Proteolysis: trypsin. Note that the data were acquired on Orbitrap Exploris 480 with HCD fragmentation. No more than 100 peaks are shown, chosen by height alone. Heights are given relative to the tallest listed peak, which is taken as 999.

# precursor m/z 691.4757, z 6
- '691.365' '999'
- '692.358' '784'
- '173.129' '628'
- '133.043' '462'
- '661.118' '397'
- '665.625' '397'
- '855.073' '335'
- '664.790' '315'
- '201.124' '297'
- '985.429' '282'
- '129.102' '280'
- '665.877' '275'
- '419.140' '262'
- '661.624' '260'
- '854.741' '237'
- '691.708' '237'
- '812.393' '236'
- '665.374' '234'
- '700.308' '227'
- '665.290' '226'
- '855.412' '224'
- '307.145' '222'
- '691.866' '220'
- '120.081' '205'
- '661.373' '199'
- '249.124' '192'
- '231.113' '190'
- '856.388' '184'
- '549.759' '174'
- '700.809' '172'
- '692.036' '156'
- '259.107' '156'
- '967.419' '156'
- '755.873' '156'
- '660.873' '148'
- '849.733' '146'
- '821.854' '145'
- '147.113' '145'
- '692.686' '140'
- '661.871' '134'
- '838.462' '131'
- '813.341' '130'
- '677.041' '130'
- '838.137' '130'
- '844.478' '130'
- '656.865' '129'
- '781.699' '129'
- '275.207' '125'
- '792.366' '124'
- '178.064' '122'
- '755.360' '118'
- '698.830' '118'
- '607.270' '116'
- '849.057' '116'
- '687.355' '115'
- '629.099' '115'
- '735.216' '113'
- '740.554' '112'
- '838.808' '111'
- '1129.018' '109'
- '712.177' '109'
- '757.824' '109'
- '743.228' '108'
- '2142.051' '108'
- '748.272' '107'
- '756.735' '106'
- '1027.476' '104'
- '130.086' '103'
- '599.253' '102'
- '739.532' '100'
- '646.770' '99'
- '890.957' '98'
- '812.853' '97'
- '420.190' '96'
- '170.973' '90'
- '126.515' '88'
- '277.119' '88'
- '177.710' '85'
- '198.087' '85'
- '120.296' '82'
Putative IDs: {"EFC(+57.02)QNSITVTHVDKRDDDNLNENADDIEEKYEC(+57.02)K": "90%"}
Modified residues: carbamidomethylation on C3 and carbamidomethylation on C33; Molecular formula: C170H263N49O68S2; Calculated mass: 4142.8069 Da; Precursor mass error: +0.9 ppm; Explained intensity: 31%; Backbone bonds with an ion: 11 of 33; Precursor neutral mass: 4142.811 Da
Assignments:
* 147.113 = y1
* 307.145 = y2
* 599.253 = y4
* 856.388 = y6
* 985.429 = y7
* 549.759 = y8++
* 607.270 = y9++
* 664.790 = y10++
* 700.308 = y11++
* 821.854 = y13++
* 277.119 = b2
* 129.102 = y1-H2O
* 130.086 = y1-NH3
* 420.190 = y6-NH3++
* 967.419 = y7-H2O
* 812.853 = y13-H2O++
* 813.341 = y13-NH3++
* 259.107 = b2-H2O
* 419.140 = b3-H2O
* 748.272 = b6-H2O
* 1129.018 = b19-H2O++
* 249.124 = a2
* 120.081 = Imm-F
* 133.043 = Imm-C(cam)
* 665.290 = y10++ isotope
* 700.809 = y11++ isotope